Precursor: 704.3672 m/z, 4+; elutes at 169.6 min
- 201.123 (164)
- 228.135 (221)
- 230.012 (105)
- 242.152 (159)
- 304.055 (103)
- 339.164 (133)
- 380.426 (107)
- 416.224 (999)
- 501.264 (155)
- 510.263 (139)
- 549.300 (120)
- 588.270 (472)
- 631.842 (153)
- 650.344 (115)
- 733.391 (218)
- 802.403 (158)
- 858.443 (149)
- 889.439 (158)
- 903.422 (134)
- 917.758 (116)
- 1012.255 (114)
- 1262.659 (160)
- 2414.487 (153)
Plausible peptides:
* QLQDLGHQVIFLIGDFTSTIGDPSGR, low
Measured neutral mass: 2813.440 Da
Interpreted peaks: 228.135 (internal QV), 242.152 (b2), 416.224 (y4), 501.264 (b9-18^2), 510.263 (b9^2), 588.270 (y6), 631.842 (b11-17^2), 802.403 (y8), 858.443 (y24^3), 889.439 (y9), 903.422 (b8-17), 1262.659 (b11-17)

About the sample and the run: The sample analysed here came from Cupriavidus metallidurans CH34. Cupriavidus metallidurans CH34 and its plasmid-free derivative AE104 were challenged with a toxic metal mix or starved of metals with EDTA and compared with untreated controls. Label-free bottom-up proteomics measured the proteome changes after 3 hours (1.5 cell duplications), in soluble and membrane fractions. Recorded for this sample: medium: Tris-buffered mineral salt medium with sodium gluconate. Proteins were subjected to digestion with trypsin. Instrument: Orbitrap Exploris 480 (fragmentation by HCD).